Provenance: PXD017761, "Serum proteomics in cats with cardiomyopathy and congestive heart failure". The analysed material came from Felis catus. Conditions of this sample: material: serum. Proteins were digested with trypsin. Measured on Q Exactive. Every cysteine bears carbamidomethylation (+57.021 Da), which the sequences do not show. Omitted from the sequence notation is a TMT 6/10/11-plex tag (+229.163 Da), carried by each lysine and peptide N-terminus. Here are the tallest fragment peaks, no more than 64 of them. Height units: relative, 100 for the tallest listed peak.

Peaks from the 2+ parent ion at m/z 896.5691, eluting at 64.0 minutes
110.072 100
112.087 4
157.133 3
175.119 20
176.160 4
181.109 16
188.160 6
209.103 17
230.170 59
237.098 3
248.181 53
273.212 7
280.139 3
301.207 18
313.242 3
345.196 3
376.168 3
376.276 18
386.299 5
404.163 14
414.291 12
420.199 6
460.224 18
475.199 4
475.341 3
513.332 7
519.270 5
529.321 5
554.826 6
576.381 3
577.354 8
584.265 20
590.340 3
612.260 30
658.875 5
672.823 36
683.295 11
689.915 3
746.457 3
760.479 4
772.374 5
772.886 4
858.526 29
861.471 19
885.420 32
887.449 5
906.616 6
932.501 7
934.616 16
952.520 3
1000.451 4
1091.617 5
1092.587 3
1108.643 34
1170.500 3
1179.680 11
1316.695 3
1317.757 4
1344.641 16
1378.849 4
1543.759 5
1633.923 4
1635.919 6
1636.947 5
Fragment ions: {"376.276": "y1 +K", "475.341": "y2 +V", "576.381": "y3 +T", "858.526": "y6 +PGQ", "1378.849": "y8 +YK", "689.915": "y8++", "746.457": "y9++ +I", "301.207": "b1 +A", "414.291": "b2 +I", "577.354": "b3 +Y", "934.616": "b4 +K", "273.212": "a1", "386.299": "a2", "906.616": "a4", "230.170": "intact tag"}
Proposed sequence: AIYKPGQTVK (prob. 99%)
Modifications: only the fixed ones; Monoisotopic mass: 1791.1227 Da; Bond coverage: 7 of 9; From protein: Alpha-2-macroglobulin (A2M, A0ABI7YCN6); Location: 125-134; Species: Felis catus; Precursor neutral mass: 1791.124 Da